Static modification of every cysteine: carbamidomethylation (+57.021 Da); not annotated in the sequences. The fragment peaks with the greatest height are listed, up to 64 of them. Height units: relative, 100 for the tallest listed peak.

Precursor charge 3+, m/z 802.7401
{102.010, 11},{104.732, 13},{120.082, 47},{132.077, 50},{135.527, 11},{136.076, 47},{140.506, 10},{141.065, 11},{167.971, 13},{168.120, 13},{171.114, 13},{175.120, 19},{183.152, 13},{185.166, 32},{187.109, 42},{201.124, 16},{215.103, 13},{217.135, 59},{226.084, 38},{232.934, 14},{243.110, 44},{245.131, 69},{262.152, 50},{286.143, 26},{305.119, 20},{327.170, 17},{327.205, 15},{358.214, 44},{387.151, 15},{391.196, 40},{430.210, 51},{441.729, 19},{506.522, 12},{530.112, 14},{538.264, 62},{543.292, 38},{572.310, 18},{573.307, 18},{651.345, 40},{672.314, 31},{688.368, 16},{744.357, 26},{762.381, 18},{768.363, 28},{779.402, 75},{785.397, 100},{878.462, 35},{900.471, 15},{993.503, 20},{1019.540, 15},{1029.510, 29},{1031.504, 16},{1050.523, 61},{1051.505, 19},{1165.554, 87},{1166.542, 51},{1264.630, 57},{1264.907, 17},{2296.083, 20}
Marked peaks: 785.397 is b7, 1165.554 is y10, 779.402 is y6, 245.131 is internal-PF, 538.264 is y4, 1050.523 is y9, 217.135 is internal-PF-CO, 1264.630 is y11, 430.210 is internal-QPFG, 262.152 is y2, 120.082 is imm F, 358.214 is internal-IPF, 243.110 is b2, 187.109 is internal-VD-CO, 391.196 is y3, 651.345 is y5, 543.292 is internal-PFGQI, 226.084 is b2-NH3, 878.462 is y7, 672.314 is b6, 1029.510 is b9, 768.363 is b7-NH3, 993.503 is y8, 175.120 is y1, 572.310 is internal-PFIVD, 762.381 is y6-NH3, 387.151 is internal-VDGD, 215.103 is internal-VD
First choice: NQPFGQIPFIVDGDVQLFESR, 99%
Modified residues: none
Mass error: -1.3 ppm
Bonds covered: 15 of 20
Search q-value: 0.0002
From protein: glutathione transferase (AXG93_2035s1010, A0A176VP78)
Organism: Marchantia polymorpha
Measured neutral mass: 2405.198 Da

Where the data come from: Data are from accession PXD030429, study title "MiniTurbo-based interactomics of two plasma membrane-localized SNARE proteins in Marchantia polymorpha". Sample origin: Marchantia polymorpha. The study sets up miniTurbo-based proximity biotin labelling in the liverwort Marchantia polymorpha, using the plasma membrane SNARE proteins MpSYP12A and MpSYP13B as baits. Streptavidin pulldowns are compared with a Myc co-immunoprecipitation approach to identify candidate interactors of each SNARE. The proteins were cleaved with trypsin. Data were collected with HCD fragmentation on Q Exactive.